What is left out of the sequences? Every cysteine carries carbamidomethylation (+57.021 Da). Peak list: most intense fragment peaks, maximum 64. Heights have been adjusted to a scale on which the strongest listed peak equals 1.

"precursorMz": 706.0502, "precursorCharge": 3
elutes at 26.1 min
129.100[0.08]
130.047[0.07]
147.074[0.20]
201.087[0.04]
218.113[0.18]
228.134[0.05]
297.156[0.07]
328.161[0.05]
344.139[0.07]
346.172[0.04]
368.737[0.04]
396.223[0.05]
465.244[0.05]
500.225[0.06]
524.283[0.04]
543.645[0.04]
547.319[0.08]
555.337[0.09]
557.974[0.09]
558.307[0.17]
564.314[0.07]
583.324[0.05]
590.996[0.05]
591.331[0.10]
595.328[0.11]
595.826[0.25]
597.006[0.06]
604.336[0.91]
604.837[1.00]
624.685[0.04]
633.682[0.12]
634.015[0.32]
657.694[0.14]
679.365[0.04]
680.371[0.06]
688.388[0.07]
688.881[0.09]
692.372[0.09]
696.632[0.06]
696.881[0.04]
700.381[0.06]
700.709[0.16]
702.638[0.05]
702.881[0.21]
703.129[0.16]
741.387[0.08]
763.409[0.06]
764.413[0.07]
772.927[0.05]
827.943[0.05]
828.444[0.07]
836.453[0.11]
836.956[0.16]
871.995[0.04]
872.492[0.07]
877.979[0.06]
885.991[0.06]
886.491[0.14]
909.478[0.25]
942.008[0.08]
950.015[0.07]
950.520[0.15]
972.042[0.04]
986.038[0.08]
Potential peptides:
1) RGLRPREVQDPAPAQVQAQ | 90%
Mods: none
Chemical formula: C89H150N32O28
Monoisotopic mass: 2115.1297 Da
Precursor error: -0.5 ppm
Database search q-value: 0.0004
Source protein: Isoform 4 of Large ribosomal subunit protein mL43 (MRPL43, Q8N983-4)
Measured neutral mass: 2115.129 Da
Stretches of unproven order: R1-R6, E7-D10, P11-A12, P13-Q15
Fragment ions: y1-NH3 at 130.047, y1 at 147.074, y2-NH3 at 201.087, y2 at 218.113, internal PAQ at 297.156, y3-H2O at 328.161, y3 at 346.172, b6 2+ at 368.737, internal PAQV at 396.223, internal PAPAQ at 465.244, internal PAQVQ at 524.283, internal PAPAQV at 564.314, b10-H2O 2+ at 595.328, b10-NH3 2+ at 595.826, b10 2+ at 604.336, b10 2+ 13C at 604.837, b12 2+ at 688.388, parent-NH3 3+ at 700.381, y7 at 741.387, b15-NH3 2+ at 827.943, b15-NH3 2+ 13C at 828.444, b15 2+ at 836.453, b15 2+ 13C at 836.956, b16 2+ at 885.991, y9 at 909.478, b17 2+ at 950.015, b17 2+ 13C at 950.520

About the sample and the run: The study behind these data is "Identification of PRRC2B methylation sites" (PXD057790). The biological source of the sample is Homo sapiens. Anti-HA immunoprecipitation from HEK 293T cells; S-trap digestion with chymotrypsin, reduction and alkylation, Oasis HLB cleanup; nanoAcquity nanoLC on Q Exactive Plus, DDA Top10; Proteome Discoverer search for arginine methylation. Sample conditions: strain: HEK 293T; extract: chymotrypsin digest. Enzyme used for proteolysis: chymotrypsin. Spectra were acquired by HCD fragmentation.